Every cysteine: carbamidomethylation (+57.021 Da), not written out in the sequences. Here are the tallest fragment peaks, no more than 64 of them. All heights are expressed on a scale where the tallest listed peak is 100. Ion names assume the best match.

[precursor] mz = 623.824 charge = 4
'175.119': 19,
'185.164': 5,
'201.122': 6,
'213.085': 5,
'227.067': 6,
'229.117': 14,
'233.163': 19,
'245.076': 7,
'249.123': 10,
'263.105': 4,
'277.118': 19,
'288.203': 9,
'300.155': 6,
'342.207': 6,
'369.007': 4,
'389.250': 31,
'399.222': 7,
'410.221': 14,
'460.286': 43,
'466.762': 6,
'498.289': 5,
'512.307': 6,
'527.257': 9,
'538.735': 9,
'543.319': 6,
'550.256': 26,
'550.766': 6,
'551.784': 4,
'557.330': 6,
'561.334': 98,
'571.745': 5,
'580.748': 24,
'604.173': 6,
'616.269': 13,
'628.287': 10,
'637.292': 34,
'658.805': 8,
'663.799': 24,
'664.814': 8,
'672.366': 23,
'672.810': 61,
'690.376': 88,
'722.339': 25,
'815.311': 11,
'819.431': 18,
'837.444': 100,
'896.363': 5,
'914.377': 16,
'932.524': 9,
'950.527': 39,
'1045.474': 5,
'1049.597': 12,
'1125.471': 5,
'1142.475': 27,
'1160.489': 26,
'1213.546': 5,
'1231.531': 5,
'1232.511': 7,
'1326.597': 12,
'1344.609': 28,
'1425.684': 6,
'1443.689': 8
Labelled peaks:
m/z 175.12: y1 +R
m/z 288.20: y2 +L
m/z 389.25: y3 +T
m/z 460.29: y4 +A
m/z 561.33: y5 +T
m/z 690.38: y6 +E
m/z 837.44: y7 +F
m/z 950.53: y8 +L
m/z 1049.60: y9 +V
m/z 245.08: b2 +ED
m/z 604.17: b5 +EDD
m/z 1045.47: b9
m/z 1160.49: b10 +D
m/z 580.75: b10^2
m/z 637.29: b11^2 +L
m/z 1344.61: b12 +A
m/z 672.81: b12^2
m/z 1443.69: b13 +V
m/z 722.34: b13^2
m/z 543.32: y5-H2O
m/z 672.37: y6-H2O
m/z 819.43: y7-H2O
m/z 410.22: y7-H2O^2
m/z 932.52: y8-H2O
m/z 466.76: y8-H2O^2
m/z 227.07: b2-H2O
m/z 815.31: b7-H2O
m/z 914.38: b8-H2O
m/z 1142.48: b10-H2O
m/z 571.75: b10-H2O^2
m/z 628.29: b11-H2O^2
m/z 1326.60: b12-H2O
m/z 663.80: b12-H2O^2
m/z 201.12: int(TV)
m/z 229.12: int(LD)
m/z 249.12: int(FE-CO)
m/z 277.12: int(FE)
m/z 300.16: int(DLA)
m/z 399.22: int(DLAV)
Best match: EDEDDKTVLDLAVVLFETATLR 99%
Modifications: none
Share of listed intensity explained: 84%
Bond coverage: 15 of 21
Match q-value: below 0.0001
Protein match: Endoplasmin (Hsp90b1, G3HQM6)
Protein positions: 703-724
Species: Cricetulus griseus
Order not shown by the fragments: E1-D2, E3-D5, K6-L9

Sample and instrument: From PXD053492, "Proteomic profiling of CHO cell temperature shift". The material is from Cricetulus griseus. Experimental condition: strain: CHO-K1 (monoclonal antibody producing); material: cells; medium: SFM-II; treatment: temperature shift to 31 °C. Digestion protease: trypsin. Note that the data were acquired on Orbitrap Eclipse with HCD fragmentation.